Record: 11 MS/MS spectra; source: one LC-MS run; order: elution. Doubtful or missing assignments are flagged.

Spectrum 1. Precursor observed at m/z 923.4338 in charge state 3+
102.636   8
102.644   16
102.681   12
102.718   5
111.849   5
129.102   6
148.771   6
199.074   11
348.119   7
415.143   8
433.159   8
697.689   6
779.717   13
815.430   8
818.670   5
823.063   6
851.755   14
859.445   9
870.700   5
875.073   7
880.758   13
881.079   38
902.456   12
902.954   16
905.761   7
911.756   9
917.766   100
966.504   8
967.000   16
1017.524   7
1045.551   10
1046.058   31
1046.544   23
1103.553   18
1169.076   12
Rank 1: ESSEMDGTKSSPAGTRETAGSRNDLGK
Confidence: tentative
Peak labels: [(917.77, "parent-NH3^3+"), (902.95, "y18^2+ isotope"), (967.00, "y19^2+ isotope"), (902.46, "y18^2+"), (199.07, "b2-H2O"), (1045.55, "y21^2+"), (433.16, "b4"), (815.43, "y16^2+"), (415.14, "b4-H2O"), (966.50, "y19^2+"), (129.10, "y1-H2O")]

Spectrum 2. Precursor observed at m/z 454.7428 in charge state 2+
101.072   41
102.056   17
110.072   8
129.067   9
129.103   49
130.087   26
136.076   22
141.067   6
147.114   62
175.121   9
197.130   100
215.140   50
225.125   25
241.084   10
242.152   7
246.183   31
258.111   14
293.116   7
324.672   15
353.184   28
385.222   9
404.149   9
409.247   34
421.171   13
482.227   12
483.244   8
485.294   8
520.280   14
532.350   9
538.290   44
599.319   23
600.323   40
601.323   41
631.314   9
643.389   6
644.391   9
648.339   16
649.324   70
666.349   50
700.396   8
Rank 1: ELQEYVK
Confidence: firm
Peak labels: [(649.32, "y5-NH3"), (147.11, "y1"), (215.14, "a2"), (666.35, "y5"), (129.10, "y1-H2O"), (538.29, "y4"), (101.07, "imm(Q)"), (409.25, "y3"), (246.18, "y2"), (353.18, "b3-H2O"), (130.09, "y1-NH3"), (225.13, "b2-H2O"), (136.08, "imm(Y)"), (102.06, "a1"), (648.34, "y5-H2O"), (324.67, "y5-H2O^2+"), (520.28, "y4-H2O"), (258.11, "QE internal"), (421.17, "QEY internal"), (482.23, "b4-H2O"), (242.15, "LQ internal"), (293.12, "EY internal")]

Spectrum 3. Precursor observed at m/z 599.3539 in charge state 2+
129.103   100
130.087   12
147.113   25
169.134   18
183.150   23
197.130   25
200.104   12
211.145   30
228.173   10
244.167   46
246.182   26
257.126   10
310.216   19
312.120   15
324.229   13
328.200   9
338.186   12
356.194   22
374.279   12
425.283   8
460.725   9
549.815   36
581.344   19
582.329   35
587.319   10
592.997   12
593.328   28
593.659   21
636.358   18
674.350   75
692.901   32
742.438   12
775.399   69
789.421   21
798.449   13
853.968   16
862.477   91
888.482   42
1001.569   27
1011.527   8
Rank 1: VPLITPSGTNAK
Confidence: good
Peak labels: [(129.10, "y1-H2O"), (674.35, "y7"), (775.40, "y8"), (888.48, "y9"), (549.82, "y11^2+"), (1001.57, "y10"), (197.13, "b2"), (147.11, "y1"), (310.22, "b3"), (169.13, "a2"), (324.23, "PLI internal"), (130.09, "y1-NH3")]

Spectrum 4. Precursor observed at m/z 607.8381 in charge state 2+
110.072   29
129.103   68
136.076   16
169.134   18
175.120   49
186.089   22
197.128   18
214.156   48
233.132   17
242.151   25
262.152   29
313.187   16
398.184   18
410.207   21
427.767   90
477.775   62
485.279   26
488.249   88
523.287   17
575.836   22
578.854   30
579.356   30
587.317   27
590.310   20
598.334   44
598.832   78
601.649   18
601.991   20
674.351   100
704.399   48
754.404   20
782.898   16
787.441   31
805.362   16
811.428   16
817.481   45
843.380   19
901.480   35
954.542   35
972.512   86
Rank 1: QLANLSVPESR isolated at M+1
Confidence: good
Peak labels: [(674.35, "y6"), (488.25, "y4"), (972.51, "y9"), (598.83, "parent-H2O^2+ isotope"), (175.12, "y1"), (214.16, "a2"), (598.33, "parent-H2O^2+"), (901.48, "y8"), (787.44, "y7"), (262.15, "y2"), (587.32, "y5"), (242.15, "b2"), (186.09, "AN internal"), (410.21, "b4-NH3"), (169.13, "VP-CO internal"), (197.13, "VP internal"), (523.29, "b5-NH3"), (313.19, "b3")]

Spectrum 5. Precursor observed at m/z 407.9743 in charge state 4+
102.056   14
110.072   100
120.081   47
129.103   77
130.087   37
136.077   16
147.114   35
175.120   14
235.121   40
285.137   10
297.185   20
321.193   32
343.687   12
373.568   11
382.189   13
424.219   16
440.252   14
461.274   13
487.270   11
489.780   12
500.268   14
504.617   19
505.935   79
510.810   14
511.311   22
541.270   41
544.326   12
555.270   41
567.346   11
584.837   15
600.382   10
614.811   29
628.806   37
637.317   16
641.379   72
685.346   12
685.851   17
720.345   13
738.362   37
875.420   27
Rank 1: LGRFFETHPHFLK
Confidence: firm
Peak labels: [(110.07, "imm(H)"), (505.94, "y12^3+"), (129.10, "y1-H2O"), (641.38, "y5"), (120.08, "imm(F)"), (235.12, "HP internal"), (130.09, "y1-NH3"), (147.11, "y1"), (321.19, "y5^2+"), (685.85, "b11^2+ isotope"), (102.06, "imm(E)"), (440.25, "y7^2+"), (382.19, "PHF internal"), (685.35, "b11^2+"), (544.33, "y4"), (285.14, "HF internal")]

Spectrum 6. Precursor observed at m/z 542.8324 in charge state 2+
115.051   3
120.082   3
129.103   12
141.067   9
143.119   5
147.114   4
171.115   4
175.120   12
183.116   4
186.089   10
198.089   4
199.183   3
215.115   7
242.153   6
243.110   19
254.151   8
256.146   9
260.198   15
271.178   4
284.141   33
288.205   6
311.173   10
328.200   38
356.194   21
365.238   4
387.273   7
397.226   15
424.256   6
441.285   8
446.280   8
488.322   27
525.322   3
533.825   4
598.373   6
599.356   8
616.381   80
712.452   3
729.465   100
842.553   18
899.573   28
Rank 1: GGAGLIQTVIR
Confidence: firm
Peak labels: [(729.47, "y6"), (616.38, "y5"), (328.20, "a5"), (899.57, "y8"), (488.32, "y4"), (356.19, "b5"), (243.11, "b4"), (842.55, "y7"), (175.12, "y1"), (186.09, "b3"), (441.29, "y8-H2O^2+"), (599.36, "y5-NH3"), (215.12, "a4"), (387.27, "y3"), (242.15, "IQ internal"), (288.21, "y2"), (598.37, "y5-H2O"), (143.12, "GL-CO internal"), (271.18, "y2-NH3"), (533.83, "parent-H2O^2+"), (365.24, "y6^2+"), (171.12, "GL internal"), (115.05, "b2")]

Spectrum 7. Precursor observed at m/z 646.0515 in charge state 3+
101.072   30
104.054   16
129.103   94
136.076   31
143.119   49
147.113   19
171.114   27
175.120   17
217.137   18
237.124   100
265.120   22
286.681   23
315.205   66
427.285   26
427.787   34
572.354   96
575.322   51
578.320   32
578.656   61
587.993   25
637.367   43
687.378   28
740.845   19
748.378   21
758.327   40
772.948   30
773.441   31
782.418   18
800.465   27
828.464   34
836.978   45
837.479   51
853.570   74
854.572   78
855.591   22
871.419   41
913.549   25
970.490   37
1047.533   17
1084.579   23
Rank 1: RVEDEELVLPLKQVIR
Confidence: good
Peak labels: [(854.57, "y7 isotope"), (853.57, "y7"), (871.42, "b7"), (758.33, "b6"), (970.49, "b8"), (101.07, "imm(Q)"), (427.29, "y7^2+"), (175.12, "y1")]
Apparently also in the isolation window: TYQEQVFKILDPAKTR/3 at m/z 646.36, with b2 265.12, y5 572.35, y6 687.38, y7 800.47, y8 913.55

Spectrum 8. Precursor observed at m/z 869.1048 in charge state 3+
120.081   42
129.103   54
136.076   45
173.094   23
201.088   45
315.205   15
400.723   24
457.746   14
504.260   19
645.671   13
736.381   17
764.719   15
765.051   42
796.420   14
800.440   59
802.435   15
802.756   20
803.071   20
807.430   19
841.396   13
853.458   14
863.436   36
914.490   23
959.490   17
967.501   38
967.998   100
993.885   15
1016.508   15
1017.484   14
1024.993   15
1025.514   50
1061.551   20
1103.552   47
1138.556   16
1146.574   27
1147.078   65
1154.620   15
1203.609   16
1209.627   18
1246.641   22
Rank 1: EALSGVDPSHGALYFFNPAKTNNR
Confidence: good
Peak labels: [(1147.08, "y21^2+ isotope"), (800.44, "y7"), (201.09, "b2"), (136.08, "imm(Y)"), (120.08, "imm(F)"), (967.50, "y17^2+"), (863.44, "parent-NH3^3+"), (1146.57, "y21^2+"), (400.72, "y7^2+"), (914.49, "y8"), (173.09, "a2"), (1061.55, "y9"), (504.26, "y4"), (1016.51, "y18-NH3^2+"), (764.72, "y21^3+"), (1024.99, "y18^2+"), (457.75, "y8^2+")]

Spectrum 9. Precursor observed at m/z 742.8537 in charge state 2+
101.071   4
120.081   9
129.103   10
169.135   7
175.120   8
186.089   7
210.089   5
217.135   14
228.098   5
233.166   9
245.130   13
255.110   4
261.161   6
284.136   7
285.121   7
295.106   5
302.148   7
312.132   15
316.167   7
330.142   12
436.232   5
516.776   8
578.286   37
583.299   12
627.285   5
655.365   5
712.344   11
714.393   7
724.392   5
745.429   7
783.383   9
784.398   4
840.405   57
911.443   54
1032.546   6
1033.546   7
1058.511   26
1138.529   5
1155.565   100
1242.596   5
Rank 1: GGAGSPFAGAEFFNR
Confidence: firm
Peak labels: [(1155.57, "y10"), (840.41, "y7"), (911.44, "y8"), (578.29, "y10^2+"), (1058.51, "y9"), (312.13, "b5-H2O"), (217.14, "PF-CO internal"), (245.13, "PF internal"), (583.30, "y4"), (330.14, "b5"), (712.34, "y5"), (120.08, "imm(F)"), (783.38, "y6"), (175.12, "y1"), (316.17, "PFA internal"), (302.15, "a5"), (186.09, "b3"), (436.23, "y3"), (1242.60, "y11"), (1138.53, "y10-NH3")]

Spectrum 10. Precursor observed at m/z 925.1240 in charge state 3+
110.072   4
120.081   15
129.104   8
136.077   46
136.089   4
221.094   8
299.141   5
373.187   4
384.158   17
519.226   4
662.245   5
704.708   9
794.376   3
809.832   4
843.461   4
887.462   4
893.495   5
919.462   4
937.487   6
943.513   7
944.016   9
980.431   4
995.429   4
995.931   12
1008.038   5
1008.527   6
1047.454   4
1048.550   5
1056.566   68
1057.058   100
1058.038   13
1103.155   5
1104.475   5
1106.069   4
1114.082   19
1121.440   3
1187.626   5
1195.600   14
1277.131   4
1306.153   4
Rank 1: YGYYDPETVENVRHLGFFLGGPSR
Confidence: good
Peak labels: [(1057.06, "y19^2+ isotope"), (1056.57, "y19^2+"), (136.08, "imm(Y)"), (1114.08, "y20^2+"), (384.16, "b3"), (120.08, "imm(F)"), (1195.60, "y21^2+"), (944.02, "y17^2+ isotope"), (221.09, "b2"), (943.51, "y17^2+"), (937.49, "y9"), (1008.04, "y18^2+"), (662.25, "b5"), (1187.63, "y11"), (843.46, "y15^2+"), (1277.13, "y22^2+"), (919.46, "y9-H2O"), (110.07, "imm(H)")]

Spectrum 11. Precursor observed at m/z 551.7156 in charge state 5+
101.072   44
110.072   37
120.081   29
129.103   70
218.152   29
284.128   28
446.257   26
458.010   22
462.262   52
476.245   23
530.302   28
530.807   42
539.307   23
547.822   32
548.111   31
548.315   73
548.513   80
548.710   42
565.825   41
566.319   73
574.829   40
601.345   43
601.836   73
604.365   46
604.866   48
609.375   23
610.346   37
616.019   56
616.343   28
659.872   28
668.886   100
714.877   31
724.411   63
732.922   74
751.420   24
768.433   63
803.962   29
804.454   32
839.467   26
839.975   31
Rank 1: QAGKKIPGEPAAAAQELVRLLHEEAK
Confidence: good
Peak labels: [(668.89, "y11^2+"), (548.51, "parent-NH3^5+ isotope"), (732.92, "y12^2+"), (548.32, "parent-NH3^5+"), (601.84, "b13-NH3^2+"), (566.32, "b12-NH3^2+"), (129.10, "y1-H2O"), (768.43, "y13^2+"), (724.41, "y12-NH3^2+"), (616.02, "y17^3+"), (604.87, "y10^2+ isotope"), (604.37, "y10^2+"), (101.07, "a1"), (601.35, "b13-H2O^2+"), (548.71, "parent-NH3^5+ 2nd isotope"), (565.83, "b12-H2O^2+"), (574.83, "b12^2+"), (610.35, "b13^2+"), (110.07, "imm(H)"), (547.82, "y9^2+"), (548.11, "parent-H2O^5+"), (218.15, "y2"), (803.96, "y14^2+"), (659.87, "y11-H2O^2+"), (530.30, "b11-H2O^2+"), (284.13, "PGE internal"), (839.47, "y7"), (446.26, "y11^3+"), (476.25, "y4"), (609.38, "b6-NH3"), (539.31, "b11^2+")]

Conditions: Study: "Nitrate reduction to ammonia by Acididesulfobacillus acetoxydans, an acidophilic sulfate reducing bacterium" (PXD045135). The sample derives from Acididesulfobacillus acetoxydans. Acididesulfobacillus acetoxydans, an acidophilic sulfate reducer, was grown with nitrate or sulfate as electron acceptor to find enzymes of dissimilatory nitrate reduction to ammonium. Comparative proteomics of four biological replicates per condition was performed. The sample: strain: DSM 29876; material: cells; medium: anoxic basal medium with glycerol and yeast extract; time: mid-exponential phase; treatment: sulfate as electron acceptor (20 mM sulfate). Digestion: trypsin. Spectra were acquired by HCD fragmentation; the instrument was Orbitrap Exploris 480.